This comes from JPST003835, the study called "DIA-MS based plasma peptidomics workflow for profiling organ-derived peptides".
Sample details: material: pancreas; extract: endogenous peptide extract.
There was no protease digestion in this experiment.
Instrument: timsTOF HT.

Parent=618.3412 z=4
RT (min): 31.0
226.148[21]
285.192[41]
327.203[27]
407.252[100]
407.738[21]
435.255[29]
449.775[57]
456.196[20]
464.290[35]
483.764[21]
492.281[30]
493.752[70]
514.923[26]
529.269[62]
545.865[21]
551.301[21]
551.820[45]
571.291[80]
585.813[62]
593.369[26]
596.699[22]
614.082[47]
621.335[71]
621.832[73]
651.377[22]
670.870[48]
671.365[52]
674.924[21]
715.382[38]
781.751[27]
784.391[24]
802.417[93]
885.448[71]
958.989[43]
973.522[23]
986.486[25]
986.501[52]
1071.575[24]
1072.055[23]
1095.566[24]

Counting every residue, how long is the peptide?
The peptide has 23 residues.

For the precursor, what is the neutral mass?
First m/z − 1.00728, then × 4: 2469.336 Da.

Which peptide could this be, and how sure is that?
KTVPKTVDNFVALATGEKGFGYK - 99%

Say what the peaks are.
mz,ion
571.291,y5
621.832,y12++ isotope
621.335,y12++
885.448,y8
493.752,y9++
529.269,y10++
585.813,y11++
986.501,y9
671.365,y13++ isotope
670.870,y13++
614.082,p-NH3++++
958.989,y18++
492.281,b9++
435.255,b8++
327.203,internal-PKT
1071.575,y20++
483.764,b9-NH3++

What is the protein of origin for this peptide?
Peptidyl-prolyl cis-trans isomerase B (Ppib, P24369), residues 67 to 89.